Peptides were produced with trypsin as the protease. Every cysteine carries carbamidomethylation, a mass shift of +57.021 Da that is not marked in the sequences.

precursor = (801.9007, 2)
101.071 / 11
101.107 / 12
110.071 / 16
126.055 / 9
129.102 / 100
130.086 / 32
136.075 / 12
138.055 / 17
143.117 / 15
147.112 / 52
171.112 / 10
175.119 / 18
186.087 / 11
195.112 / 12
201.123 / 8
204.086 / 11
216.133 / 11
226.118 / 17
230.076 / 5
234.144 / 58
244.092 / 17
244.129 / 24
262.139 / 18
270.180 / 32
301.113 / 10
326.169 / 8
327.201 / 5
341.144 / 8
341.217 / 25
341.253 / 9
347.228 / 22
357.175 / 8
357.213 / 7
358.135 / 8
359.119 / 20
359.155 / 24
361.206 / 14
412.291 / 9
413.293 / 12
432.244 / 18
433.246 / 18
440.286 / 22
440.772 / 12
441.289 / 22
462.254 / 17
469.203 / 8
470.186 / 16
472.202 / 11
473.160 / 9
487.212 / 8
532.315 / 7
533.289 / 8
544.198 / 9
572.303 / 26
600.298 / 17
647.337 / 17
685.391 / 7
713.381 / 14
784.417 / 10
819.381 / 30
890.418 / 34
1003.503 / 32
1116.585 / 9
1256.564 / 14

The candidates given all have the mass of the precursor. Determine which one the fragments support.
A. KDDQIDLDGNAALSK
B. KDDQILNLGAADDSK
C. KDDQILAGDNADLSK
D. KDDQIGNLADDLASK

The answer is C.

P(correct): 0.99
Peak annotations:
* 101.071 = imm Q
* 101.107 = a1
* 129.102 = y1-H2O
* 130.086 = y1-NH3
* 147.112 = y1
* 186.087 = int(NA)
* 201.123 = int(LS)
* 216.133 = a2
* 226.118 = b2-H2O
* 230.076 = int(DN)
* 234.144 = y2
* 244.092 = int(DQ)
* 244.129 = b2
* 301.113 = int(DNA)
* 341.144 = b3-H2O
* 347.228 = y3
* 357.175 = int(DQI)
* 358.135 = int(AGDN)
* 359.119 = int(DDQ)
* 359.155 = b3
* 462.254 = y4
* 469.203 = b4-H2O
* 470.186 = b4-NH3
* 472.202 = int(DDQI)
* 487.212 = b4
* 533.289 = y5
* 572.303 = a5
* 600.298 = b5
* 647.337 = y6
* 713.381 = b6
* 784.417 = b7
* 819.381 = y8
* 890.418 = y9
* 1003.503 = y10
* 1116.585 = y11
* 1256.564 = b12